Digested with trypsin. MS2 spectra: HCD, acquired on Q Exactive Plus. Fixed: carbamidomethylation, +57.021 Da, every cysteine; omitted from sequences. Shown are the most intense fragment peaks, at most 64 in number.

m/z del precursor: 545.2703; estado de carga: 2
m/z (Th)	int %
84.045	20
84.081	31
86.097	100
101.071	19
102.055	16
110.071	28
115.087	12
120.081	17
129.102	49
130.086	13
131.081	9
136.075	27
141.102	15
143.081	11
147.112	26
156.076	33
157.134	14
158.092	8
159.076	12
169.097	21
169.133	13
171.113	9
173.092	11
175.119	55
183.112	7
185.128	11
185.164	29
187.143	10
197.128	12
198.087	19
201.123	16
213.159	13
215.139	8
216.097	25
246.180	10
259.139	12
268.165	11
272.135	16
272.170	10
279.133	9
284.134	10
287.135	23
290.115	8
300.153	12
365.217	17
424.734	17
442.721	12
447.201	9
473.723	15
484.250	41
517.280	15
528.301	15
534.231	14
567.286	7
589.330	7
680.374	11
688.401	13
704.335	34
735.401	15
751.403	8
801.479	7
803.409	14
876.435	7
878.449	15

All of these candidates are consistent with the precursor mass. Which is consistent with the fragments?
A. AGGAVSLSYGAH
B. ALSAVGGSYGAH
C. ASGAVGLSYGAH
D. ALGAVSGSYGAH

C fits best. Matches among the b and y ions: 4 for A, 5 for B, 9 for C and 5 for D.

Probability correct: 99%
Peak identities: 86.097: imm L/I | 704.335: y7+ | 156.076: y1+ | 110.071: imm H | 136.075: imm Y | 216.097: b3+ | 287.135: b4+ | 198.087: b3-H2O+ | 803.409: y8+ | 534.231: y5+ | 259.139: a4+ | 159.076: b2+ | 284.134: y3+ | 447.201: y4+ | 131.081: a2+